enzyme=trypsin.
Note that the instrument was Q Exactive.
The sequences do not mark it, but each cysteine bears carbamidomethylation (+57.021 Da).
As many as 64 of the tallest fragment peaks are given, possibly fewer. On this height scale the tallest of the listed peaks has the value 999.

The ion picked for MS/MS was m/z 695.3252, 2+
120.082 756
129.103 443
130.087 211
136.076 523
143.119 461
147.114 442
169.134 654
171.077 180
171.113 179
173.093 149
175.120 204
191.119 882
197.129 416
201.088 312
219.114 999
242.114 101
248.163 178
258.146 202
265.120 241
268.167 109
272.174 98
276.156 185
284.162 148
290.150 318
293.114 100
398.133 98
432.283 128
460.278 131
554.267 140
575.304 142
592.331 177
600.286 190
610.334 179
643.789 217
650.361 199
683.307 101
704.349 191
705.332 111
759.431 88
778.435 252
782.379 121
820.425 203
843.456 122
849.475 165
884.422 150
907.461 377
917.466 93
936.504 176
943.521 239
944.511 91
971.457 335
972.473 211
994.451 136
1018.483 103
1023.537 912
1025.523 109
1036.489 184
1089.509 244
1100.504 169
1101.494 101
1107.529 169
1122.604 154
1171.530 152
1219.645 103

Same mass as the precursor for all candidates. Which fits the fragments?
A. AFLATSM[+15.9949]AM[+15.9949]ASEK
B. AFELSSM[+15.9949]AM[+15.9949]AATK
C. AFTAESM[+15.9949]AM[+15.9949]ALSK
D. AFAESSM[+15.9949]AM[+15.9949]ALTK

Result: D, AFAESSM[+15.9949]AM[+15.9949]ALTK. Matches (b and y ions) = 4 for A, 4 for B, 3 for C and 10 for D.

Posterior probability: 0.99
Ions assigned:
219.114 b2
191.119 a2
120.082 immonium F
129.103 y1-H2O
147.114 y1
907.461 y9-CH4SO
971.457 y9
290.150 b3
130.087 y1-NH3
820.425 y8-CH4SO
650.361 y6
248.163 y2
1100.504 y10
1171.530 y11
884.422 y8
432.283 y4